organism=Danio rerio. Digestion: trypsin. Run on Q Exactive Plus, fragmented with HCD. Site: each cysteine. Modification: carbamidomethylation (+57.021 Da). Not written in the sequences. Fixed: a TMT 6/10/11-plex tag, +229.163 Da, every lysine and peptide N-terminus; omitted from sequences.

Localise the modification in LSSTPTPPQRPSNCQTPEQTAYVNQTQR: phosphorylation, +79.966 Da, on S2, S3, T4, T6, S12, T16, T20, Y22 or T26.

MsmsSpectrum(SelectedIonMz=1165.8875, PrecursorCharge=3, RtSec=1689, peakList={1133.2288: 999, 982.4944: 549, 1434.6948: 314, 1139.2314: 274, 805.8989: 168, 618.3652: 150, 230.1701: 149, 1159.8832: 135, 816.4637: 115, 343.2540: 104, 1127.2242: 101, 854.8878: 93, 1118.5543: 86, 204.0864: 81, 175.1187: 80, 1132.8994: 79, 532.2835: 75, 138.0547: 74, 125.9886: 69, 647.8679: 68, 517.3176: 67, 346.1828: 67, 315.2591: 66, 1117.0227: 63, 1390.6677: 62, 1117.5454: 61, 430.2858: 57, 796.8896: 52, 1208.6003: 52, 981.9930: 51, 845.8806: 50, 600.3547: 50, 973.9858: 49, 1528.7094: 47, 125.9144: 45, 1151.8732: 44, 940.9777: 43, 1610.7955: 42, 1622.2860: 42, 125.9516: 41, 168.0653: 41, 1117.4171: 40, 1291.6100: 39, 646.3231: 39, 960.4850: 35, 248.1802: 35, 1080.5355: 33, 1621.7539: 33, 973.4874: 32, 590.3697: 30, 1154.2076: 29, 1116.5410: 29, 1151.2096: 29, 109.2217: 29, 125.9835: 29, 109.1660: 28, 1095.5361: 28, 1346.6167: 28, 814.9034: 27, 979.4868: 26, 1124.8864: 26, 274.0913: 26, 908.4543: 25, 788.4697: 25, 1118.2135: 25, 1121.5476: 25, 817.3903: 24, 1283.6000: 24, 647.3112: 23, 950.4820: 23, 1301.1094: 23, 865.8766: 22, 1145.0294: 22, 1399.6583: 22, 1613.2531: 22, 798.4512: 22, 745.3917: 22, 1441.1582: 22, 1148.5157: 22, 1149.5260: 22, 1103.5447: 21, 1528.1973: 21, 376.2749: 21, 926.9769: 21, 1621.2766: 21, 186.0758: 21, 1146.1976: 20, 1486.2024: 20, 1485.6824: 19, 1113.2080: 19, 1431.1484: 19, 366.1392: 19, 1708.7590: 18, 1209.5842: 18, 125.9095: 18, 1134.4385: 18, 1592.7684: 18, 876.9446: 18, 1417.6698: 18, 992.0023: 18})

T16 is the modified position, so the peptide reads LSSTPTPPQRPSNCQT[+79.9663]PEQTAYVNQTQR. Modification at T16 explains b(14)++ at 876.9446 and b(15)++ at 940.9777; modification at S12 does not. Judged by y(9) at 1080.5355, y(10) at 1208.6003 and y(12) at 1434.6948, the fit is to T16 and not to T20. Checked against y(9) at 1080.5355, y(10) at 1208.6003 and y(12) at 1434.6948: T16 fits, no fit for Y22.

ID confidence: confident, 99%
Labelled peaks:
175.1187  y(1)
230.1701  intact tag
315.2591  a(1)
343.2540  b(1)
430.2858  b(2)
517.3176  b(3)
532.2835  y(4)
590.3697  a(4)
600.3547  b(4)-H2O
618.3652  b(4)
646.3231  y(5)
647.8679  b(10)++
745.3917  y(6)
788.4697  a(6)
798.4512  b(6)-H2O
816.4637  b(6)
876.9446  b(14)++
908.4543  y(7)
940.9777  b(15)++
979.4868  y(8)
982.4944  b(16)-H3PO4++
1080.5355  y(9)
1095.5361  b(18)-H3PO4++
1133.2288  p-H3PO4+++
1159.8832  p-H2O+++
1208.6003  y(10)
1291.6100  y(22)-H3PO4++
1390.6677  y(24)-H3PO4++
1417.6698  y(12)-NH3
1434.6948  y(12)